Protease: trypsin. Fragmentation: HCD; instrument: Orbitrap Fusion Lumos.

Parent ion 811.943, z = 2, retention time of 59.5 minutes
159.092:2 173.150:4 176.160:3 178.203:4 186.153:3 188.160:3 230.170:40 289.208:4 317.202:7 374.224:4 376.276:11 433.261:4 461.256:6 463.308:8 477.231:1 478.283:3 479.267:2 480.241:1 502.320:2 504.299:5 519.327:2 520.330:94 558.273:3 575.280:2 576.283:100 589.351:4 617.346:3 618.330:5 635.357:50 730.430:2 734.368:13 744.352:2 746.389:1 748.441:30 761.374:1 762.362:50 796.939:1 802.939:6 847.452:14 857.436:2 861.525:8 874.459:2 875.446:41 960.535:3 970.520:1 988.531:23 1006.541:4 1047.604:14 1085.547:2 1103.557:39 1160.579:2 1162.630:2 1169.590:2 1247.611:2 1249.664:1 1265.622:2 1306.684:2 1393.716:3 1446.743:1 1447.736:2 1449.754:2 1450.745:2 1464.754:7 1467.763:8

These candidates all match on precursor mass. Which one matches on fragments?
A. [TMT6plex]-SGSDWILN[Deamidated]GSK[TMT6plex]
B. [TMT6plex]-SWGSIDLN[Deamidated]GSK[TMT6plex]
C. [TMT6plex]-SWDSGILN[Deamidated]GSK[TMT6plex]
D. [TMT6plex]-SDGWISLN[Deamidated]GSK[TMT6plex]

A fits best.

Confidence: 99%
Fragment matches:
imm W 159.092
tag ion 230.170
a1 289.208
b1 317.202
b2 374.224
y1 376.276
a3 433.261
b3 461.256
y2 463.308
y3-H2O 502.320
y3 520.330
b4-H2O 558.273
b4 576.283
y4-H2O 617.346
y4-NH3 618.330
y4 635.357
y5-H2O 730.430
a5 734.368
b5-H2O 744.352
y5 748.441
b5 762.362
precursor-H2O++ 802.939
a6 847.452
b6-H2O 857.436
y6 861.525
b6 875.446
a7 960.535
b7-H2O 970.520
b7 988.531
y7 1047.604
b8-H2O 1085.547
b8 1103.557
b9 1160.579
y8 1162.630
b10 1247.611
y9 1249.664
y10 1306.684